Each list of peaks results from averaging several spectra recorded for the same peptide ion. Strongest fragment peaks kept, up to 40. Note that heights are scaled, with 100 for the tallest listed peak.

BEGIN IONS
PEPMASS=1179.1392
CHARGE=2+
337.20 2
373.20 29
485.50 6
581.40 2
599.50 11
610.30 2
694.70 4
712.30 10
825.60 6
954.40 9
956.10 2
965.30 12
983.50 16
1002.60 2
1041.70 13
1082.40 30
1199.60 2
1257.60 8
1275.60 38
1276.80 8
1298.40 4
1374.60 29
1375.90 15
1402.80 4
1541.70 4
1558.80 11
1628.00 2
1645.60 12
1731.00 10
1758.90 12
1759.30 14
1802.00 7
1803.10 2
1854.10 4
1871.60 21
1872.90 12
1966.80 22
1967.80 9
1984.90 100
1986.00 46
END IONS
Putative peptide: ADIGQAAGDAIVSFSEILLLTPR, 99%
PTMs: none
Elemental formula: C105H173N27O34
Calculated mass: 2356.2638 Da
Matched intensity: 88%
Cleavages seen: 13 of 22
From protein: FACT complex subunit pob3 (pob3, O94529)
Location: 204-226
Marked peaks: 373.20 [y3], 599.50 [y5], 712.30 [y6], 825.60 [y7], 954.40 [y8], 1041.70 [y9], 1275.60 [y11], 1374.60 [y12], 1558.80 [y14], 1731.00 [y16], 1802.00 [y17], 1872.90 [y18], 983.50 [b11], 1082.40 [b12], 1645.60 [b17], 1758.90 [b18], 1871.60 [b19], 1984.90 [b20], 581.40 [y5-18], 1257.60 [y11-18], 1541.70 [y14-17], 610.30 [b7-17], 965.30 [b11-18], 1298.40 [b14-18], 1966.80 [b20-18], 1803.10 [y17 isotope], 1967.80 [b20-18 isotope], 1986.00 [b20 isotope]

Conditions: In terms of species, the sample is from Schizosaccharomyces pombe. Ions fragmented via CID. Fragment m/z values are accurate only to about 0.5.